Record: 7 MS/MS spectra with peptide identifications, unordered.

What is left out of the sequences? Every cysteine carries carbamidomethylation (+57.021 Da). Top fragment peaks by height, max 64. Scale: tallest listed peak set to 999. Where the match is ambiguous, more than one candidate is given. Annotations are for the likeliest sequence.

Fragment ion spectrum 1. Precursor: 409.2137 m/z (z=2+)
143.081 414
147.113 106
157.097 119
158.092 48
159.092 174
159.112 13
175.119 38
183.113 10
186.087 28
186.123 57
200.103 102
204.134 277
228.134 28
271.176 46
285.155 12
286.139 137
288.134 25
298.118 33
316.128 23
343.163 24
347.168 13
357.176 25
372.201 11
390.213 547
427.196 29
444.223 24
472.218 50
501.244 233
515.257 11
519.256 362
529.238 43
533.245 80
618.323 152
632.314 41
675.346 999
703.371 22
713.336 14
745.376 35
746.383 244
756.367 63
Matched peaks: b2 at 143.081, y1 at 147.113, int(GV) at 157.097, imm(W) at 159.092, y2-H2O at 186.123, b3 at 200.103, y2 at 204.134, int(AGV) at 228.134, int(GVE) at 286.139, int(EW-CO) at 288.134, int(EW-H2O) at 298.118, int(EW) at 316.128, int(AGVE) at 357.176, y3-H2O at 372.201, y3 at 390.213, int(GVEW) at 472.218, y4-H2O at 501.244, y4 at 519.256, y5 at 618.323, y6 at 675.346, y7 at 746.383
Match: AAGVEWGK, probability 0.99
Molecular formula: C37H56N10O11
Precursor neutral mass: 816.413 Da

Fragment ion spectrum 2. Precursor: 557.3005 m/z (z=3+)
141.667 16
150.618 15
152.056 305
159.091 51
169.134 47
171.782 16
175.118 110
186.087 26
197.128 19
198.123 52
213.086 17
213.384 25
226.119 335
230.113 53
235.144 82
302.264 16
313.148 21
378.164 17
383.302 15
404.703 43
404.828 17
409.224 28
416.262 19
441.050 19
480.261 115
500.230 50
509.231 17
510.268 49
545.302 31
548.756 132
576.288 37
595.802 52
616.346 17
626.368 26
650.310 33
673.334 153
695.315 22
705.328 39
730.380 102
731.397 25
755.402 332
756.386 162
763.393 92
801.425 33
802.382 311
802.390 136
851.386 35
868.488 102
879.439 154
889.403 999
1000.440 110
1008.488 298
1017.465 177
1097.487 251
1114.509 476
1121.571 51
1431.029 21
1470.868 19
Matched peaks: y1 at 175.118, y3 at 416.262, y4 at 545.302, y5 at 616.346, y6 at 730.380, b7 at 756.386, y7 at 801.425
Match: KAEADLQLANAEIQR, probability 0.90
Molecular formula: C70H120N22O25
Precursor neutral mass: 1668.880 Da

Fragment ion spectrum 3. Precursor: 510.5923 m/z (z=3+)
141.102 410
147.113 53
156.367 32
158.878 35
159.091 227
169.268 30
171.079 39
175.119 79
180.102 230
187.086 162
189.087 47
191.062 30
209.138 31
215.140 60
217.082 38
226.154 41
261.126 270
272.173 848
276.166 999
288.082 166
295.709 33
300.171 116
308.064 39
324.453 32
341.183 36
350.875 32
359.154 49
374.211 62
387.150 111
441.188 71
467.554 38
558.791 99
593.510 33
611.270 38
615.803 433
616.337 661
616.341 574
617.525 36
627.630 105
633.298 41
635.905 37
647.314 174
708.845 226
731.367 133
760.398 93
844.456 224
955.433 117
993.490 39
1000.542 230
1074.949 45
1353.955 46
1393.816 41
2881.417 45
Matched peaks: imm(W) at 159.091, y1 at 175.119, int(DT-CO) at 189.087, int(DT) at 217.082, int(PK) at 226.154, a2 at 272.173, y2 at 276.166, int(DDG) at 288.082, b2 at 300.171, int(DPK) at 341.183, int(DDGV) at 387.150, y11(2+) at 615.803, y5 at 616.341, y12(2+) at 708.845, y6 at 731.367, y7 at 844.456, y9 at 1000.542
Match: LWDDGVIDPKDTR, probability 0.99
Molecular formula: C67H104N18O23
Precursor neutral mass: 1528.755 Da

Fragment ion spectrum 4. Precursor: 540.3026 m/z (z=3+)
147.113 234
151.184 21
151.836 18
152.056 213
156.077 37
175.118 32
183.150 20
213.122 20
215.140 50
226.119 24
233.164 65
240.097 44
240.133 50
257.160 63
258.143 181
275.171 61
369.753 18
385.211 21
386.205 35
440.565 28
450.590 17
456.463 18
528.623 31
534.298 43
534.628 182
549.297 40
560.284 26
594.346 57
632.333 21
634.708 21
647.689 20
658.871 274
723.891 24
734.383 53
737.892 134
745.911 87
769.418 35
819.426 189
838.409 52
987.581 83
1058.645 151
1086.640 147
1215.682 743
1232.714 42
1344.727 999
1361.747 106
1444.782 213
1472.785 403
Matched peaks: y1 at 147.113, int(IT) at 215.140, y2-H2O at 257.160, y2-NH3 at 258.143, y2 at 275.171, y3-H2O at 386.205, parent-H2O(3+) at 534.298, parent-NH3(3+) at 534.628, b8 at 987.581, a9 at 1058.645, b9 at 1086.640, b10 at 1215.682, b11 at 1344.727, a12 at 1444.782, b12 at 1472.785
Match: ERITRAFLVEEQK, probability 0.90
Molecular formula: C71H119N21O22
Precursor neutral mass: 1617.886 Da

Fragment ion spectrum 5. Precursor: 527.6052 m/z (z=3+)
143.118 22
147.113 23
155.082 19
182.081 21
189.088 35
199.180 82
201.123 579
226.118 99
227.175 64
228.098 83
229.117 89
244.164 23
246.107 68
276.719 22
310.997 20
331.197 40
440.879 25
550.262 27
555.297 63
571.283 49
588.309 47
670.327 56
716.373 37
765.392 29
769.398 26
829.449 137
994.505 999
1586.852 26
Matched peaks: int(TS) at 189.088, a2 at 201.123, int(PQ) at 226.118, int(TSG-H2O) at 228.098, b2 at 229.117, int(TSG) at 246.107, y5 at 555.297, y6 at 670.327, y7 at 769.398, y9 at 994.505
Match: DITSGIPQVDHVSGR, probability 0.90
Molecular formula: C66H109N21O24
Precursor neutral mass: 1579.794 Da

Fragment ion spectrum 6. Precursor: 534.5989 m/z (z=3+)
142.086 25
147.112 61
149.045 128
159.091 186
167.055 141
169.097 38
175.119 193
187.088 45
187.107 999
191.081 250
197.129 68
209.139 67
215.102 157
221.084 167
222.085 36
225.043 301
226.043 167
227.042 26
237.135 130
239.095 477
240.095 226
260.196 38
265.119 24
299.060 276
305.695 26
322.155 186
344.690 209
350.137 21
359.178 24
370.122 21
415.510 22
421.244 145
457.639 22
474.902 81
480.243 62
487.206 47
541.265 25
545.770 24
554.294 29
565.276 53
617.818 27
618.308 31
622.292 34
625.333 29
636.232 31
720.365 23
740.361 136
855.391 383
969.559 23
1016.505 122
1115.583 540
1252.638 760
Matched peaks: imm(W) at 159.091, y1 at 175.119, a2 at 322.155, y5(2+) at 344.690, y11(3+) at 480.243, b3 at 487.206, y10-H2O(2+) at 617.818, y10-NH3(2+) at 618.308, y8 at 1016.505, y9 at 1115.583, y10 at 1252.638
Match: YWHVNVDLERDR, probability 0.90
Molecular formula: C71H104N22O21
Precursor neutral mass: 1600.775 Da

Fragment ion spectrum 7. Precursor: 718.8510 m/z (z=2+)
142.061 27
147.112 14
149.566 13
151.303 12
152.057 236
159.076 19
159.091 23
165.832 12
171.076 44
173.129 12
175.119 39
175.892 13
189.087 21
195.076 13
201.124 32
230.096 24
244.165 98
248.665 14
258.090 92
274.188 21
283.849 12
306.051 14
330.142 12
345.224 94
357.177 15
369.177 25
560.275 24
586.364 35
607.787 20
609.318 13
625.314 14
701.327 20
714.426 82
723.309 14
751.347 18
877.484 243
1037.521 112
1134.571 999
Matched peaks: b2-H2O at 171.076, y1 at 175.119, b2 at 189.087, int(PC-CO) at 230.096, int(PC) at 258.090, y2 at 274.188, y3 at 345.224, y5 at 586.364, y6 at 714.426, y7 at 877.484, y8 at 1037.521, y9 at 1134.571
Match: STNPCYQQLAVR, probability 0.99
Molecular formula: C60H97N19O20S
Precursor neutral mass: 1435.687 Da

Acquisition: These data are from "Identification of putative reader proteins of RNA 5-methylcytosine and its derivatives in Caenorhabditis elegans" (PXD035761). Taxon: Caenorhabditis elegans. Cleavage enzyme: trypsin. Acquisition instrument: Q Exactive. Fragments with a clear isotope pattern were recalculated as singly charged ions.